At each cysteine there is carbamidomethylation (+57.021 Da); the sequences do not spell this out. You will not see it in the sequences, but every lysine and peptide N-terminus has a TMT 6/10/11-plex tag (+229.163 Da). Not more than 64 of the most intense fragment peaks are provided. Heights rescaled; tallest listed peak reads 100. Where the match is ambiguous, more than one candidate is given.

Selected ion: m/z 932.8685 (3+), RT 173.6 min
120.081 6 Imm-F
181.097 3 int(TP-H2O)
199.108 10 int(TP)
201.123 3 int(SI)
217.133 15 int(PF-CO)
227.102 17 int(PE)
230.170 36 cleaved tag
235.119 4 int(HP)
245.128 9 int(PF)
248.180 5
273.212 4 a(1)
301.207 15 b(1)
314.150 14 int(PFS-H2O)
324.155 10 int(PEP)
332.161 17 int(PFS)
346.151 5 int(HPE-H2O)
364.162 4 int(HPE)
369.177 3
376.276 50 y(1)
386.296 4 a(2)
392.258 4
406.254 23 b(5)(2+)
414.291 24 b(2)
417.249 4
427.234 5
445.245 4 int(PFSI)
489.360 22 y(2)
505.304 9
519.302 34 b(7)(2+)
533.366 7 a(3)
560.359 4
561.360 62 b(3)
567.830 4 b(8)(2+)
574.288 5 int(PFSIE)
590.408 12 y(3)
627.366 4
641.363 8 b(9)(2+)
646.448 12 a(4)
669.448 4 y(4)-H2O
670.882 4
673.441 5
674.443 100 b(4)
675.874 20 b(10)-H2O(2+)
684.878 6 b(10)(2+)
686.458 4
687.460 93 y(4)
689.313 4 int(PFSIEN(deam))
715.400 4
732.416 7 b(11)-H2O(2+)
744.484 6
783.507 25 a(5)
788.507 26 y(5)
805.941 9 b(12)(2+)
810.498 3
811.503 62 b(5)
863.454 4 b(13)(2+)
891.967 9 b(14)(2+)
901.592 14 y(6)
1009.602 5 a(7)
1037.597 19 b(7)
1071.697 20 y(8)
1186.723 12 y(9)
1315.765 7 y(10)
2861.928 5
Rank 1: AIFLHPEPFSIEN(deam)GLLTPTLK
Confidence: 99%
Mods: deamidation on N13
Formula: C127[13C]8H212N26[15N]2O35
Bonds covered: 19 of 20
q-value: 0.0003
Source protein: Long-chain-fatty-acid--CoA ligase 5 (ACSL5, Q9ULC5)
Order not fixed by the main ion series: P6-E7

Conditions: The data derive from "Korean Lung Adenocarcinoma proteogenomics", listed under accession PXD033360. Source species: Homo sapiens. Recorded for this sample: material: lung tissue; clinical group: never-smoker lung adenocarcinoma without EGFR or ALK alteration; extract: tryptic peptides, high-pH reversed-phase fraction, global proteome; fraction: 17. The enzyme used for digestion was trypsin. Acquisition details: instrument Q Exactive, fragmentation HCD.